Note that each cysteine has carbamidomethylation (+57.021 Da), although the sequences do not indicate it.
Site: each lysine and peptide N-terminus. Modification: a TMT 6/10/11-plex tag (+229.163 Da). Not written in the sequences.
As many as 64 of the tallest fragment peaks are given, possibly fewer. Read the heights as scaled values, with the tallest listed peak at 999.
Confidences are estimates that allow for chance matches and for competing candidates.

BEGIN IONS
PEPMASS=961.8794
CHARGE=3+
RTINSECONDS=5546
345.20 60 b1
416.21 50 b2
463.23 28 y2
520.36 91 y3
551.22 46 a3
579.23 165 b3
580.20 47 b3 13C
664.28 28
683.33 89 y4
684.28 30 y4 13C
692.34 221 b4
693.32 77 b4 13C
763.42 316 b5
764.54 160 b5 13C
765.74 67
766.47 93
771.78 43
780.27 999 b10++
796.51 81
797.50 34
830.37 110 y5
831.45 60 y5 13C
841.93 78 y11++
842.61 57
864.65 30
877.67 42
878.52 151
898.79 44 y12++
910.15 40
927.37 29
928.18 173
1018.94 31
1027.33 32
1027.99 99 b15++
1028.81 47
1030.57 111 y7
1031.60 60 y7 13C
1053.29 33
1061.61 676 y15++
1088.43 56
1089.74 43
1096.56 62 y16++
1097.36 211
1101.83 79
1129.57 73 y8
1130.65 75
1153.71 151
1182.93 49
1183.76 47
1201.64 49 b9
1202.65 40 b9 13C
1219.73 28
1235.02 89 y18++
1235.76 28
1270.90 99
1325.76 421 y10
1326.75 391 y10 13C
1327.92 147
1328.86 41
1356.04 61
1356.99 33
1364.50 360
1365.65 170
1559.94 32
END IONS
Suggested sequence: DAYLAPNNLKPVVAEFYGSK
ID confidence: 99%
Chemical formula: C126[13C]12H214N27[15N]3O36
Backbone bonds with an ion: 14 of 19
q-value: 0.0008
Source protein: Serotransferrin (TF, P02787)
Order not shown by the fragments: P6-N8, P11-V12, A14-E15, S19-K20

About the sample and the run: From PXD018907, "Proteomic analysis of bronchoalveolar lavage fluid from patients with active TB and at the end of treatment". The sample analysed here came from Homo sapiens. The proteins underwent trypsin digestion. Spectra were acquired by CID fragmentation; the instrument was Orbitrap Fusion Lumos. Fragment m/z values are accurate only to about 0.5.